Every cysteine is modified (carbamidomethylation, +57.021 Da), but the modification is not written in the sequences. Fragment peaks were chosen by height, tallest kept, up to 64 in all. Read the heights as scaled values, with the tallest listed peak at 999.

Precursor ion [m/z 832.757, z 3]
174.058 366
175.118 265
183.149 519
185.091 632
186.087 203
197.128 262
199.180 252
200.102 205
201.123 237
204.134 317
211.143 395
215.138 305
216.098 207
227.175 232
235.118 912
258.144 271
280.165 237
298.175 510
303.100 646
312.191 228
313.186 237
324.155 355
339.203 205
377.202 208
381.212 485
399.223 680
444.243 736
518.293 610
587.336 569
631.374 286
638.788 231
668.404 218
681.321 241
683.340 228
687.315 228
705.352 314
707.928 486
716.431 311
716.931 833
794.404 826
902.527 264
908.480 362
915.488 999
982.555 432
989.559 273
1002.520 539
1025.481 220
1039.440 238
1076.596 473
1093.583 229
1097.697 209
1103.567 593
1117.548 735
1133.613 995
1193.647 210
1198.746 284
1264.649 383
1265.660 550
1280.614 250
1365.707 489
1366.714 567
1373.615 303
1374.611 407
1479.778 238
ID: APASGPAELPPEYLTSPLSQQSQK
Certainty: high
Not ruled out: none
Formula: C110H174N28O38
Calculated mass: 2495.2544 Da
Intensity explained: 20%
Cleavages seen: 8 of 23
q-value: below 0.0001
Protein: Hepatocyte growth factor-regulated tyrosine kinase substrate (HGS, A0A671YZG8)
Location: 234-257
Species: Sparus aurata
Stretches of unproven order: A1-E8, P10-E12, P17-L18, S19-K24
Assignments: 258.144 (y2-NH3), 681.321 (b8), 705.352 (y6), 794.404 (b9), 908.480 (y16++), 915.488 (y8), 1002.520 (y9), 1103.567 (y10), 1117.548 (b12), 1280.614 (b13)
Apparently also in the isolation window: SPLTMGSSGTLISNLGK/2 at m/z 831.94, with 185.091 (b2), 204.134 (y2), 298.175 (b3), 399.223 (b4), 518.293 (y5), 631.374 (y6), 902.527 (y9), 989.559 (y10), 1076.596 (y11), 1133.613 (y12), 1264.649 (y13), 1365.707 (y14)

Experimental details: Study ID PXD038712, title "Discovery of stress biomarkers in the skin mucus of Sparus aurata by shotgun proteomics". Organism: Sparus aurata. Conditions of this sample: material: skin mucus; treatment: hypoxia. enzyme=trypsin. MS instrument: Q Exactive.